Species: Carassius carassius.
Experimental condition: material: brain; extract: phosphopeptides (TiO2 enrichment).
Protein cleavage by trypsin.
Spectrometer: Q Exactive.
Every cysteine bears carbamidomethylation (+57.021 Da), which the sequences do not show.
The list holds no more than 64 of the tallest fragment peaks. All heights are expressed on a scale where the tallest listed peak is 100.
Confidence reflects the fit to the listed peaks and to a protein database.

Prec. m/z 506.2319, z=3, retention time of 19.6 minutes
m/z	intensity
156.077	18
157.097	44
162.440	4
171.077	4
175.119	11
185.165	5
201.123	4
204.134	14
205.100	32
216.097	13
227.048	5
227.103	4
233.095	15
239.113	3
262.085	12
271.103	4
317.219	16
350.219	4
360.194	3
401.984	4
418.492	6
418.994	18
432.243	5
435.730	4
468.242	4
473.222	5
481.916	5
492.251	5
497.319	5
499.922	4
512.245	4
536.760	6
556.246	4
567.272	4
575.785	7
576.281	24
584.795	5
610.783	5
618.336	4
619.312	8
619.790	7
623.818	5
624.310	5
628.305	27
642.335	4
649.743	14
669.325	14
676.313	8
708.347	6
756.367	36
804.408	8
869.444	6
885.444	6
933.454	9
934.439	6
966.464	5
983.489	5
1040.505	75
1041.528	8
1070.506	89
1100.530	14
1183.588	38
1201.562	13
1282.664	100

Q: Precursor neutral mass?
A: Computed: 1515.674 Da. Method: (m/z − 1.00728) × 3.

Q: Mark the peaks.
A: y1 +H = 156.08, y2 +D = 271.10, y4 +RE = 556.25, y5 +L = 669.33, y6 +S = 756.37, y7 +L = 869.44, y8 +N = 983.49, y8²⁺ = 492.25, y9 +G = 1040.51, y10²⁺ +Q = 584.80, y11²⁺ +S = 628.31, b2 +TC = 262.09, y8-NH3 = 966.46, y9-NH3²⁺ = 512.25, y10-H2O²⁺ = 575.79, y10-NH3²⁺ = 576.28, y11-NH3²⁺ = 619.79, b10-NH3 = 1100.53

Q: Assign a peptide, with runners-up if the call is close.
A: TCSQGNLSLREDH
Certainty: confident, 99%
Alternative assignments: n/a

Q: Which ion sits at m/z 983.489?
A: For m/z 983.489, the assignment is y8: the last 8 residues (NLSLREDH), charge 1+.

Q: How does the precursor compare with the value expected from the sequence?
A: By calculation the m/z is 506.2318, which means an error of +0.2 ppm.

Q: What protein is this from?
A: Hepatoma-derived growth factor-related protein 3-like isoform X2 (LOC113061344, A0A6P6LNQ4, Carassius auratus), residues 193 to 205.

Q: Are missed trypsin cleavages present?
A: Total missed: 1 (after R10).